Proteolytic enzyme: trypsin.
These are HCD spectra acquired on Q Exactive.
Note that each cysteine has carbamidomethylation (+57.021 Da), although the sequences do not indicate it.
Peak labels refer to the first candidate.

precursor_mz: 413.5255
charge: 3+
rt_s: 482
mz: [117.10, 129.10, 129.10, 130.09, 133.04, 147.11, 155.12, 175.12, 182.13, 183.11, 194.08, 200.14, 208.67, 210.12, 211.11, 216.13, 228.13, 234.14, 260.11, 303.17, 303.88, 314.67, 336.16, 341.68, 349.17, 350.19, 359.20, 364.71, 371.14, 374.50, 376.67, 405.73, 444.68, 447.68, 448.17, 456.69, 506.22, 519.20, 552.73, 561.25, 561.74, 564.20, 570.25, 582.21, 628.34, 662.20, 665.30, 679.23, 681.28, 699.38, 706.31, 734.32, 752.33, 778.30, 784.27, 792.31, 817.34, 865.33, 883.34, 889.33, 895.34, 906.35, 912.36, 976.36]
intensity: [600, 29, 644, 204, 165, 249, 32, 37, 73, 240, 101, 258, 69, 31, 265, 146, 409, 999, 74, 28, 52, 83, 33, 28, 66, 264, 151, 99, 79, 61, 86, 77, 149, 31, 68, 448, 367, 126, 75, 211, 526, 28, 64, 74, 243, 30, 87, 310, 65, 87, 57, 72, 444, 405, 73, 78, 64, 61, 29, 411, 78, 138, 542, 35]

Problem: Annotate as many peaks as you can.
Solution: y1 +K at 147.11, y2 +S at 234.14, y3 +N(+0.98) at 349.17, y5 +CR at 665.30, y6 +S at 752.33, y6++ at 376.67, y7 +C at 912.36, y7++ at 456.69, y8++ +V at 506.22, y9++ +Q at 570.25, b2 +VQ at 228.13, y1-H2O at 129.10, y1-NH3 at 130.09, y2-H2O at 216.13, y6-H2O at 734.32, y7-NH3 at 895.34, y7-H2O++ at 447.68, y7-NH3++ at 448.17, y9-H2O++ at 561.25, y9-NH3++ at 561.74, b2-H2O at 210.12, b2-NH3 at 211.11, a2 at 200.14, int VC at 260.11, int SCRN(+0.98) at 519.20, int CSCR at 564.20, immonium C(cam) at 133.04

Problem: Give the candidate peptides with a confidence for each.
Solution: VQVCSCRN(+0.98)SK
Chance of being right: 99%
Other possibilities: -